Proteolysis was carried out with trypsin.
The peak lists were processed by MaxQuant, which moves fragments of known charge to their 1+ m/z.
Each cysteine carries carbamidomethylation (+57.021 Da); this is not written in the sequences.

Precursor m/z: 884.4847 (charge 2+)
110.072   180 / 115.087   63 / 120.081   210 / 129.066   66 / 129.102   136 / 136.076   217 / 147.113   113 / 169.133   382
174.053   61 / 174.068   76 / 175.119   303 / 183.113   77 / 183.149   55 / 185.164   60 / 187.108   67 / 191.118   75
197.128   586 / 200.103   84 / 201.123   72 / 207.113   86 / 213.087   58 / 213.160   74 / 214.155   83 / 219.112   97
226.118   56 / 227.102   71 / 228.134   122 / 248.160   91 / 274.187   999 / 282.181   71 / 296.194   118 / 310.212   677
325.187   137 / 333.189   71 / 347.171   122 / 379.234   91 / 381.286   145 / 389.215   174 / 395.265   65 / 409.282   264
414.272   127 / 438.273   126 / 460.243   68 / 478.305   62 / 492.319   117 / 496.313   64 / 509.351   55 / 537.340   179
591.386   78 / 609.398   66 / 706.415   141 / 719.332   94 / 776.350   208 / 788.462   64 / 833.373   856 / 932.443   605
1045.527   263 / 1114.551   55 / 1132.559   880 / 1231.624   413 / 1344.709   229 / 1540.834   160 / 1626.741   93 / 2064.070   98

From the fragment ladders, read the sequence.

For precursor m/z 884.4847 and charge 2+: neutral mass 1766.955 Da.

y-ion ladder, read starting at the C-terminus, from H2O plus a proton (19.018):
y1 175.119: +156.101 = R
y2 274.187: +99.068 = V
y3 389.215: +115.028 = D
y? 719.332: +330.117 = a gap, not read here
y? 776.350: +57.018 = G
y? 833.373: +57.023 = G
y? 932.443: +99.070 = V
y? 1045.527: +113.084 = L/I
y? 1132.559: +87.032 = S
y? 1231.624: +99.065 = V
y? 1344.709: +113.085 = L/I
y? 1540.834: +196.125 = a mass that would fit P + V
From the last y ion to the whole peptide (MH+): 227.13 = a mass that would fit A + R, or L/I + N, or Q + V

Series: b; read from: N-terminus; start: a proton (1.007):
b? 129.066: +128.059 = a mass that would fit Q, or A + G
b? 228.134: +99.068 = V
b? 325.187: +97.053 = P
b? 537.340: +212.153 = a mass that would fit L/I + V

The complement of y 1344.709 lies 99.07 from b 325.187: V

So far the sequence reads {128.059}VPVLVSLVGG{330.117}DVR, with masses in place of the unread parts. Any L could be I.

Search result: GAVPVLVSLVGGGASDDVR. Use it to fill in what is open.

128.059 = GA (calculated 128.059)
330.117 = GASD (calculated 330.118)
Its calculated mass is 1766.953 Da, and the precursor gives 1766.955.

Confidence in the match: firm, 99%
Ion assignments:
y2 274.187
y12 1132.559
y9 833.373
internal PVL 310.212
y10 932.443
internal VP 197.128
y13 1231.624
internal VP-CO 169.133
y1 175.119
internal VPVL 409.282
y11 1045.527
y14 1344.709
y8 776.350
b6 537.340
y3 389.215
y16 1540.834
b4 325.187
b3 228.134
internal VPV 296.194
y7 719.332
internal SL-H2O 183.113
internal VL 213.160
internal SL 201.123
internal VS 187.108
internal PVLVSL 609.398
b2 129.066
internal PVLVS 496.313
internal VL-CO 185.164
y12-H2O 1114.551